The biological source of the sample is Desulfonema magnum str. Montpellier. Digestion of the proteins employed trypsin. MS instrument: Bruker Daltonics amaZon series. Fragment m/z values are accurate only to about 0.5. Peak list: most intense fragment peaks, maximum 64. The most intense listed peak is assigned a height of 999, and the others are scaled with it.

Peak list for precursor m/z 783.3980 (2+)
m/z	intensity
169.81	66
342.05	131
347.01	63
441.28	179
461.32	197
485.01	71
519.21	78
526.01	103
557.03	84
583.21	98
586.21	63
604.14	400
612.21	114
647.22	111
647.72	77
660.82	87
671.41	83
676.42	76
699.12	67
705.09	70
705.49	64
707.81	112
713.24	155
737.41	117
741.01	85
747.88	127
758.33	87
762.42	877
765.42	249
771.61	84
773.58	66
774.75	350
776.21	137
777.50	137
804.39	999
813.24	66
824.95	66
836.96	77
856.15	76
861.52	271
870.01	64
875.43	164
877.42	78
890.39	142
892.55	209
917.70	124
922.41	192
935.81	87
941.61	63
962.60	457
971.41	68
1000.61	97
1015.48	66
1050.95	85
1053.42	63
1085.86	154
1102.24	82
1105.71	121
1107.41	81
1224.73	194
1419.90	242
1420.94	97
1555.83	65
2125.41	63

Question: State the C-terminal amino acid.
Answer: The residue is glutamine (Q).

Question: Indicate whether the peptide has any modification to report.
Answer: No, nothing to report.

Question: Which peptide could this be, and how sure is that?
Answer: EIVDFTVSTLNSLQ
Confidence: high, 98%
Other contenders: -

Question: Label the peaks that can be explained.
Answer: 342.05 = b3 | 347.01 = y3 | 461.32 = y4 | 586.21 = b5-18 | 604.14 = b5 | 705.49 = b6 | 762.42 = y7 | 774.75 = precursor-18^2+ | 804.39 = b7 | 861.52 = y8 | 962.60 = y9 | 1105.71 = b10 | 1224.73 = y11 | 1419.90 = b13 | 1420.94 = b13 isotope